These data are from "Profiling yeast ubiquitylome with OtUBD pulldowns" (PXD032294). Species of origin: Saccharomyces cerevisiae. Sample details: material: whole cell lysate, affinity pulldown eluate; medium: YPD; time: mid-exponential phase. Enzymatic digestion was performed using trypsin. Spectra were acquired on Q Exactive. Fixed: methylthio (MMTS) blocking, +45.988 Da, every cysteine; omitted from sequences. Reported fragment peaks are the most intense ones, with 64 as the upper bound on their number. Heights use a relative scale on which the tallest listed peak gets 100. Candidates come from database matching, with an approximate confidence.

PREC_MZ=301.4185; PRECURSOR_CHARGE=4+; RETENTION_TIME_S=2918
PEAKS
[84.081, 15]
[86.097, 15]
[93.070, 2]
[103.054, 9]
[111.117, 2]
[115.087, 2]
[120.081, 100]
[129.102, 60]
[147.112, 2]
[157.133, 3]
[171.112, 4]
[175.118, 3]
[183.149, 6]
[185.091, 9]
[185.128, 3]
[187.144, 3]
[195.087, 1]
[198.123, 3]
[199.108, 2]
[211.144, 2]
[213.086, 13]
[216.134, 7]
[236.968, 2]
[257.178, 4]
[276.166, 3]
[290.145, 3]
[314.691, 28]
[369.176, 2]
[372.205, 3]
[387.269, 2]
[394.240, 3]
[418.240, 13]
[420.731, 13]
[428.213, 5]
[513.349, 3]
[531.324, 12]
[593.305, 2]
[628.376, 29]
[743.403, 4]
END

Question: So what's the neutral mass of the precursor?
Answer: 1201.645 Da = 4 × (m/z − 1.00728).

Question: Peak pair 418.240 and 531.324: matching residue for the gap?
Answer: The difference is 113.084, which corresponds to leucine or isoleucine (L/I), residue mass 113.084.

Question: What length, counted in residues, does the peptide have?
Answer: It has 10 residues.

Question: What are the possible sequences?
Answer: FSKPDPLKRD
Certainty: 0.99

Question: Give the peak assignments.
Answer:
y(2): 290.145
y(3): 418.240
y(4): 531.324
y(5): 628.376
y(5)^2: 314.691
y(6): 743.403
y(6)^2: 372.205
y(7)^2: 420.731
int PL-28: 183.149
int PD-28: 185.091
int SK-18: 198.123
int PL: 211.144
int PD: 213.086
int SK: 216.134
int SKPD: 428.213
immonium K-17: 84.081
immonium L/I: 86.097
immonium F: 120.081

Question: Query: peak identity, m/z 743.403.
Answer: The peak at m/z 743.403 comes from y(6), that is, the last 6 residues (DPLKRD), charge 1+.

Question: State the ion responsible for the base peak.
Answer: At m/z 120.081 the ion is immonium F, which denotes the immonium ion of phenylalanine.

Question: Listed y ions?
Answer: y2, y3, y4, y5, y6 and y7.